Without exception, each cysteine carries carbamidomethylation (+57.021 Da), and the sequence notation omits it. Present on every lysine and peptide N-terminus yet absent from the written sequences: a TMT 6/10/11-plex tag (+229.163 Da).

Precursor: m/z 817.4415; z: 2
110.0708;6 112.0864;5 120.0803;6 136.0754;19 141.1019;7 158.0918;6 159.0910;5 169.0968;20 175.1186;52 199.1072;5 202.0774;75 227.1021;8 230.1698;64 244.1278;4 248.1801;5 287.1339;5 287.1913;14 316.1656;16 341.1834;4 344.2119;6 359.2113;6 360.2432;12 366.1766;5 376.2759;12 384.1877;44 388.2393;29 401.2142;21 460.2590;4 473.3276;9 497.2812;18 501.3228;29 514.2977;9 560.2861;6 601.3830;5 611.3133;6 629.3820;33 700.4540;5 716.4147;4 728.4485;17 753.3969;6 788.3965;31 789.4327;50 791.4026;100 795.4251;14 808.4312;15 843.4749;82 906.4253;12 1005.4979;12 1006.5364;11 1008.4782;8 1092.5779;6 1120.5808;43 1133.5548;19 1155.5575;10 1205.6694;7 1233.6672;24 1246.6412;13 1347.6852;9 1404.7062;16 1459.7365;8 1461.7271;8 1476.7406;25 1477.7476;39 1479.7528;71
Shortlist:
* GTIQVDYNLPER (confidence 99%)
Mods: only the fixed ones | Chemical formula: C69[13C]4H117N18[15N]O23 | Monoisotopic mass: 1632.8674 Da | Matched intensity: 60% | Bond coverage: 10 of 11 | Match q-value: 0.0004 | Precursor neutral mass: 1632.868 Da | Residues the ladder does not order: P10-E11
Peak identities: immonium R-NH3 (112.0864) | immonium Y (136.0754) | y1-NH3 (158.0918) | y1 (175.1186) | PE-CO internal (199.1072) | PE internal (227.1021) | whole tag (230.1698) | y2-NH3 (287.1339) | b1 (287.1913) | a2 (360.2432) | y3-NH3 (384.1877) | b2 (388.2393) | y3 (401.2142) | a3 (473.3276) | b3 (501.3228) | y4 (514.2977) | a4 (601.3830) | y5-NH3 (611.3133) | b4 (629.3820) | a5 (700.4540) | b5 (728.4485) | y6 (791.4026) | precursor-H2O 2+ (808.4312) | b6 (843.4749) | y7 (906.4253) | y8 (1005.4979) | b7 (1006.5364) | b8 (1120.5808) | y9 (1133.5548) | a9 (1205.6694) | b9 (1233.6672) | y10 (1246.6412) | y11 (1347.6852)

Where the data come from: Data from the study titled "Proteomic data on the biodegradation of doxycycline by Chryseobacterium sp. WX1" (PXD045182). Source organism: Chryseobacterium sp. P567. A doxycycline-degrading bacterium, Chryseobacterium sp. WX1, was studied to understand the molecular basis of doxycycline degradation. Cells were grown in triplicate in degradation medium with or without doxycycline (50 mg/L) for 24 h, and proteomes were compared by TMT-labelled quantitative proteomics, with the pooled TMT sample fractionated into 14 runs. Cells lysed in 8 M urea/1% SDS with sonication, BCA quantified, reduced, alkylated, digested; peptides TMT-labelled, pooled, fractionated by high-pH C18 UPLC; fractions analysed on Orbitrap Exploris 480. Protease: trypsin. Run on Orbitrap Exploris 480, fragmented with HCD.